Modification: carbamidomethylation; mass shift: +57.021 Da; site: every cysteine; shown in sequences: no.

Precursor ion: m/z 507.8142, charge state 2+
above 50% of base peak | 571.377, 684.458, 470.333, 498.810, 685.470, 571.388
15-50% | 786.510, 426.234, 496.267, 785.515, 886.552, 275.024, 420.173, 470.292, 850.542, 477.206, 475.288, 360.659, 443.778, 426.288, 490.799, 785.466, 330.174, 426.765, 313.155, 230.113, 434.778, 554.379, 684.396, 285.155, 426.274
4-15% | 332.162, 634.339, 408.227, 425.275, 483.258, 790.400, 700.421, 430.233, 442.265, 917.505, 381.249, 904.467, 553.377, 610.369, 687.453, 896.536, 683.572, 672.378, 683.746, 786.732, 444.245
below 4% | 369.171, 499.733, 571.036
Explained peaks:
m/z 470.333: y4
m/z 571.377: y5
m/z 684.458: y6
m/z 785.515: y7
m/z 886.552: y8
m/z 443.778: y8²⁺
m/z 230.113: b3
m/z 444.245: b5
m/z 553.377: y5-H2O
m/z 434.778: y8-H2O²⁺
m/z 470.292: y9-H2O²⁺
m/z 313.155: b4-H2O
m/z 426.234: b5-H2O
m/z 498.810: prec-H2O²⁺
m/z 425.275: internal-ITPI
Peptide candidates:
- GATTITPILK	near certain, 99%
Molecular formula: C46H83N11O14 | Theoretical neutral mass: 1013.6121 Da | Error: +1.7 ppm | Matched intensity: 44% | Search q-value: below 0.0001 | Order not fixed by the main ion series: G1-A2, P7-K10

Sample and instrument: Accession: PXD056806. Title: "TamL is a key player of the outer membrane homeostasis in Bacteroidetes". The sample was prepared from Flavobacterium johnsoniae. Recorded for this sample: medium: CYE medium. Peptides were produced with trypsin as the protease. Spectrometer: timsTOF Pro.